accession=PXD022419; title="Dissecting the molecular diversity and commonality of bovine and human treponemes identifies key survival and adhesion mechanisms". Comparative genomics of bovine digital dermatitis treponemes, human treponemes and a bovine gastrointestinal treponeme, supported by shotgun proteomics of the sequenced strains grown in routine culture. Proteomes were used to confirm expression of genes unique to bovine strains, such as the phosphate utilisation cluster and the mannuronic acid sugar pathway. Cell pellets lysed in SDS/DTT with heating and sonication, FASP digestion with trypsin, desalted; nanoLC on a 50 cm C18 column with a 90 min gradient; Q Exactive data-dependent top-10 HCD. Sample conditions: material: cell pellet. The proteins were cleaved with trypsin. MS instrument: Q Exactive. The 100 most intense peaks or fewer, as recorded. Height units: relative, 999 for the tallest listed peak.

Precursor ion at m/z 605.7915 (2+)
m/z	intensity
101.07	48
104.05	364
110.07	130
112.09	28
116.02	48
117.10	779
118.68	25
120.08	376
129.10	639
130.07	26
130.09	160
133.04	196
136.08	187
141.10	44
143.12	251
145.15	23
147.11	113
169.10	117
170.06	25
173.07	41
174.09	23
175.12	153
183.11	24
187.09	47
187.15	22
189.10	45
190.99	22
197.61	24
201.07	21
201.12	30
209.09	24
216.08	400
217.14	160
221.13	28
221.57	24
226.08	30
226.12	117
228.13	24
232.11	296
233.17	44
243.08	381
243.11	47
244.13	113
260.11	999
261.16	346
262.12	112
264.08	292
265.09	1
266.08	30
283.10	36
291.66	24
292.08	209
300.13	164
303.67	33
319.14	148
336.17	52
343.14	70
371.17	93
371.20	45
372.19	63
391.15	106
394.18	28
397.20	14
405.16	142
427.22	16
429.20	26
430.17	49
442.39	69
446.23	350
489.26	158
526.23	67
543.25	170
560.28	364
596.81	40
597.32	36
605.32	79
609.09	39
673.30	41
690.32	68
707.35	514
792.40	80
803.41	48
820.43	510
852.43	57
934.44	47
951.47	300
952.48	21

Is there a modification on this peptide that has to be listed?
Yes. The peptide carries the following: carbamidomethylation on C2.

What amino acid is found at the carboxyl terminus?
Residue: lysine (K).

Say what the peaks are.
147.11 = y1+ +K | 261.16 = y2+ +N | 446.23 = y4+ +GQ | 560.28 = y5+ +N | 707.35 = y6+ +F | 820.43 = y7+ +L | 951.47 = y8+ +M | 260.11 = b2+ +VC[Carbamidomethyl] | 391.15 = b3+ +M | 129.10 = y1-H2O+ | 130.09 = y1-NH3+ | 244.13 = y2-NH3+ | 371.20 = y3-H2O+ | 372.19 = y3-NH3+ | 543.25 = y5-NH3+ | 690.32 = y6-NH3+ | 803.41 = y7-NH3+ | 934.44 = y8-NH3+ | 232.11 = a2+ | 262.12 = internal-FN | 264.08 = internal-C[Carbamidomethyl]M-CO | 292.08 = internal-C[Carbamidomethyl]M | 319.14 = internal-FNG | 405.16 = internal-C[Carbamidomethyl]ML | 101.07 = Imm-Q | 104.05 = Imm-M | 120.08 = Imm-F | 133.04 = Imm-C(cam) | 952.48 = y8+ isotope

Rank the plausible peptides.
VC[Carbamidomethyl]MLFNGQNK - confident, 99%